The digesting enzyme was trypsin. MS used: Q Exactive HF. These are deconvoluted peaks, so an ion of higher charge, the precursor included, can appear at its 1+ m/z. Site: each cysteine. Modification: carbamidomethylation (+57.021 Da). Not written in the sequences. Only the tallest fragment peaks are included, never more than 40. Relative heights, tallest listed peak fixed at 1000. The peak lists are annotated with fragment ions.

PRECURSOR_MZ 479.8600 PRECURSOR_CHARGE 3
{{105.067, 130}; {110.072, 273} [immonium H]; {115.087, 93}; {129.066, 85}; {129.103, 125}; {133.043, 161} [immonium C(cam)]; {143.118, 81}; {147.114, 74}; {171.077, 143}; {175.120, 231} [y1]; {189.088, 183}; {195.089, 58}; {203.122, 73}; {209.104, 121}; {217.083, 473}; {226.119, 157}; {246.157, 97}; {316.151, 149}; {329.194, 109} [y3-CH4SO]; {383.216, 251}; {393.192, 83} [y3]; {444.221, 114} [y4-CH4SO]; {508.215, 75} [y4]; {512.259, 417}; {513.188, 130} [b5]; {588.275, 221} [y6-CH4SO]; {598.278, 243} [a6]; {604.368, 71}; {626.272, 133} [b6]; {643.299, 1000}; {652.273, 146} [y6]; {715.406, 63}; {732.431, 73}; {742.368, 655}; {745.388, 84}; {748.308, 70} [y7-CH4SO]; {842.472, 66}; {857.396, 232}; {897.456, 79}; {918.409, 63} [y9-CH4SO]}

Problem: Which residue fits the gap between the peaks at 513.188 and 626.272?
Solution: Delta = 113.084; match: leucine or isoleucine (L/I) (residue mass 113.084).

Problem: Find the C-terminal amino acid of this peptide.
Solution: Residue: arginine (R).

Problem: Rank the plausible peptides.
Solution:
* SCAHGICGSDAM(ox)R 99%

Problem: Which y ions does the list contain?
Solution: y1, y3, y4 and y6.